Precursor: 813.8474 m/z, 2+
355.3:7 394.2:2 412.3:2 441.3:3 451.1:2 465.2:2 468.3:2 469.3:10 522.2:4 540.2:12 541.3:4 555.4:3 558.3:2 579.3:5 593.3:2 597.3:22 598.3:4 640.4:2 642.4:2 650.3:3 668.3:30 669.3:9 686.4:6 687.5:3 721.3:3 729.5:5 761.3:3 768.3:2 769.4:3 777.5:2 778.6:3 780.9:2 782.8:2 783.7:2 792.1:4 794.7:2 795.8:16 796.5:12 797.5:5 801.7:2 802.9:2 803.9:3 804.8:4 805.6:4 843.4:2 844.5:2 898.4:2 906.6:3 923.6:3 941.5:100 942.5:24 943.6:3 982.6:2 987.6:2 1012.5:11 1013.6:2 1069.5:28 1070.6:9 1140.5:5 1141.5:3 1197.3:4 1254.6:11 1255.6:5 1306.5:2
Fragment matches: 468.3: y4 | 555.4: y5 +S | 642.4: y6 +S | 729.5: y7 +S | 844.5: y8 +D | 941.5: y9 +P | 1012.5: y10 +A | 1069.5: y11 +G | 1140.5: y12 +A | 1254.6: y14 +GG | 558.3: b6 | 686.4: b8 +GA | 898.4: b10 +PD | 1306.5: b14 | 923.6: y9-H2O | 355.3: b3-H2O | 412.3: b4-H2O | 469.3: b5-H2O | 540.2: b6-H2O | 597.3: b7-H2O | 668.3: b8-H2O | 541.3: b6-H2O isotope | 669.3: b8-H2O isotope | 687.5: b8 isotope | 942.5: y9 isotope | 1013.6: y10 isotope | 1070.6: y11 isotope | 1255.6: y14 isotope
Call: EGE(+57.02)GGAGAPDSSSFSSK
Assignment confidence: 35%
Other possibilities: E(+57.02)GEGGAGAPDSSSFSSK (35%)

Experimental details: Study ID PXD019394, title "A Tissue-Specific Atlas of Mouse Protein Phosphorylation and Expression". Taxonomy: Mus musculus. The sample: run type: fraction series; material: brain; extract: whole proteome, in-gel tryptic digest; fraction: 1. Peptides were produced with trypsin as the protease. Data were collected with CID fragmentation on LTQ Orbitrap. Fragment tolerance: 0.5 m/z.